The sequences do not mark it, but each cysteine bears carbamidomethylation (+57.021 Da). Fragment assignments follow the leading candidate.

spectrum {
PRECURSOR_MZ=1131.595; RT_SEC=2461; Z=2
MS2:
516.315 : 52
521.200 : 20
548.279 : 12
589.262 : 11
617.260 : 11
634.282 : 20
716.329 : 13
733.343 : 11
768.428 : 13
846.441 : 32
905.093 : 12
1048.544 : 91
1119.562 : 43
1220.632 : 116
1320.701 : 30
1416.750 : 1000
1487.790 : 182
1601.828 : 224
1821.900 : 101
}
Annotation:
* 516.315 = y4+
* 846.441 = b8+
* 1048.544 = y9+
* 1220.632 = y11+
* 1416.750 = y13+
* 1487.790 = y14+
* 1601.828 = y15+
* 1821.900 = y17+
Best hit: IVLDGYNAPVTAGNFVDLVER
ID confidence: 0.90
Mods: none; Matched intensity: 90%; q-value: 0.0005; Order not fixed by the main ion series: I1-D4, G5-Y6, P9-V10, T11-A12, G13-D17, L18-R21

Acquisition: The sample comes from Arabidopsis thaliana. The protease used was trypsin. MS used: Q Exactive.